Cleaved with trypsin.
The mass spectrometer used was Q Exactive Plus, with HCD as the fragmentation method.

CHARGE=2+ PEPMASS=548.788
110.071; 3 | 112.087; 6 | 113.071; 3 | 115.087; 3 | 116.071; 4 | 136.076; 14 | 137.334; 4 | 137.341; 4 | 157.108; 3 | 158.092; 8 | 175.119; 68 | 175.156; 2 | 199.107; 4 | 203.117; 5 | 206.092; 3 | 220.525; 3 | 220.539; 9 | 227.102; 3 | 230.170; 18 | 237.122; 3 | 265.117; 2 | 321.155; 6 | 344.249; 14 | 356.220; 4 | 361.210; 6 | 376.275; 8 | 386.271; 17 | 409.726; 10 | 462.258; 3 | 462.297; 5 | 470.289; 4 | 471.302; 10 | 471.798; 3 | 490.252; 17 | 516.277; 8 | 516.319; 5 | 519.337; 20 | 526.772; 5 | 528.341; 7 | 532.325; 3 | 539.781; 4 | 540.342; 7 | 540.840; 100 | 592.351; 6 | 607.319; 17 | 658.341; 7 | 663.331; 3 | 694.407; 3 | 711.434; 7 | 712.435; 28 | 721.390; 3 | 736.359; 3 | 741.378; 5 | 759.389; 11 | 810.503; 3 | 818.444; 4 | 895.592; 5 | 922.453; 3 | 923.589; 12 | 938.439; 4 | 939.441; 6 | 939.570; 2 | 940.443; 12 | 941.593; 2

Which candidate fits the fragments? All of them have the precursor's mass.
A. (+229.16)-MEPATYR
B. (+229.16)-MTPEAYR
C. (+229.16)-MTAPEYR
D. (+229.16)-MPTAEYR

(A)

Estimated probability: 99%
Interpreted peaks: 175.12 [y1], 607.32 [y5], 736.36 [y6], 361.21 [b1], 490.25 [b2], 658.34 [b4], 759.39 [b5], 922.45 [b6], 157.11 [y1-H2O], 158.09 [y1-NH3], 321.16 [y2-NH3], 741.38 [b5-H2O], 462.26 [a2], 539.78 [p-H2O++], 112.09 [immonium R-NH3], 136.08 [immonium Y], 230.17 [cleaved tag]